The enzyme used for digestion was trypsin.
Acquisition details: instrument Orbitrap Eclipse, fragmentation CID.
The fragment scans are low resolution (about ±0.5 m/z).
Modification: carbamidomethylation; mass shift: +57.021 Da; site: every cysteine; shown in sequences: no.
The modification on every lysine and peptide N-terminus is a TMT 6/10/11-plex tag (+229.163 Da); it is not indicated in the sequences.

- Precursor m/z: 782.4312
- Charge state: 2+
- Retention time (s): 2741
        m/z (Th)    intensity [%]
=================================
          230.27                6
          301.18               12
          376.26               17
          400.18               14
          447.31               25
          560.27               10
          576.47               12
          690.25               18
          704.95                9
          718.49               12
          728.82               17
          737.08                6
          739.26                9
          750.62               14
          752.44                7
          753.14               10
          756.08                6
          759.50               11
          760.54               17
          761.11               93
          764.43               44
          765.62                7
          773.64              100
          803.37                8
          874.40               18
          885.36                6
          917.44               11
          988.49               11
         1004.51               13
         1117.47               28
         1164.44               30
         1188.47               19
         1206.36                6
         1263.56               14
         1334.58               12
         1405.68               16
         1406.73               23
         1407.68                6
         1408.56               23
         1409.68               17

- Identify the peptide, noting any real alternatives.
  {"AVCSNINEAK": "99%"}

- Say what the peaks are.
  376.26 → y1
447.31 → y2
576.47 → y3
690.25 → y4
803.37 → y5
917.44 → y6
1004.51 → y7
1164.44 → y8
1263.56 → y9
301.18 → b1
400.18 → b2
560.27 → b3
761.11 → b5
874.40 → b6
988.49 → b7
1117.47 → b8
1188.47 → b9
773.64 → p-18(2+)

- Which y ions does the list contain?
  y1, y2, y3, y4, y5, y6, y7, y8 and y9.

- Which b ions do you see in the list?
  b1, b2, b3, b5, b6, b7, b8 and b9.